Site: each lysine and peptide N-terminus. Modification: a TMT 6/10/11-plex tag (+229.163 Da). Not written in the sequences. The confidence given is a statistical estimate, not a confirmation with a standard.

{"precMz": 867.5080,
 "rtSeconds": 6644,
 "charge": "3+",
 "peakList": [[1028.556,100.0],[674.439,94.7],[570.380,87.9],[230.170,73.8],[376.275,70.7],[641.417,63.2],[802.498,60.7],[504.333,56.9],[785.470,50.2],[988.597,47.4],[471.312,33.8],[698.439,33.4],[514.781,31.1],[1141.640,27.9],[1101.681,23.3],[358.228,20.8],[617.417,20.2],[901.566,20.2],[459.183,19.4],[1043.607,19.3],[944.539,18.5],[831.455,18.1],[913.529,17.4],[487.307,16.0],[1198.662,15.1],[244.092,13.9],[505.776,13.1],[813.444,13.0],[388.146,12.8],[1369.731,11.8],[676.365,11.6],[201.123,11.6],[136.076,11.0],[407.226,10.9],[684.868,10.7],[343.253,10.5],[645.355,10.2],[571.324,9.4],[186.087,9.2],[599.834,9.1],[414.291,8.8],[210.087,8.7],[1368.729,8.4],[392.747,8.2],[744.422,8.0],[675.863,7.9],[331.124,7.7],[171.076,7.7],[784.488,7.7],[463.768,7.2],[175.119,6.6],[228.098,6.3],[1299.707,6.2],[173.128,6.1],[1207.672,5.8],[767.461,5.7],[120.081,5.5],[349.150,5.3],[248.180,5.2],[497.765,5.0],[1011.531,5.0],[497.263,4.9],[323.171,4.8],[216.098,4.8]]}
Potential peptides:
#1 QLVAGSQDLGTSLLSVQGLQK (near certain, 99%)
Mods: only the fixed ones | Formula: C108[13C]8H200N28[15N]2O36 | Calculated monoisotopic mass: 2599.4951 Da | Error: +2.7 ppm | Explained intensity: 76% | Backbone bonds with an ion: 19 of 20 | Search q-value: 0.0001 | From protein: Karst, isoform E (kst, A8JNJ6) | Precursor neutral mass: 2599.502 Da | Residues the ladder does not order: S12-L13
Identified fragments:
m/z 173.128: internal SL-CO
m/z 186.087: internal QG
m/z 201.123: internal SL
m/z 216.098: internal SQ
m/z 230.170: intact tag
m/z 244.092: internal QD
m/z 331.124: internal SQD
m/z 358.228: b1
m/z 376.275: y1
m/z 388.146: internal GSQD
m/z 471.312: b2
m/z 487.307: y2-NH3
m/z 504.333: y2
m/z 570.380: b3
m/z 617.417: y3
m/z 641.417: b4
m/z 674.439: y4
m/z 698.439: b5
m/z 767.461: b6-H2O
m/z 785.470: b6
m/z 802.498: y5
m/z 901.566: y6
m/z 913.529: b7
m/z 988.597: y7
m/z 1011.531: b8-NH3
m/z 1028.556: b8
m/z 1101.681: y8
m/z 1141.640: b9
m/z 1198.662: b10
m/z 1299.707: b11
m/z 1368.729: b12-H2O
m/z 1369.731: b12-H2O isotope

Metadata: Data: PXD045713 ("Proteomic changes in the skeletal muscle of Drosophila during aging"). Origin (species): Drosophila melanogaster. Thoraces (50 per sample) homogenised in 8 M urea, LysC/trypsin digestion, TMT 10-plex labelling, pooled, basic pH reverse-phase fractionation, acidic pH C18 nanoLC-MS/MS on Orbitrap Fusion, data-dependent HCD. Experimental condition: run type: fraction series; strain: w1118; material: thorax (skeletal muscle), male; mixed conditions: age 1 week and 8 weeks; fraction: 6. Proteins were proteolysed with trypsin. Peptides were fragmented with HCD and the spectra were recorded on Orbitrap Fusion.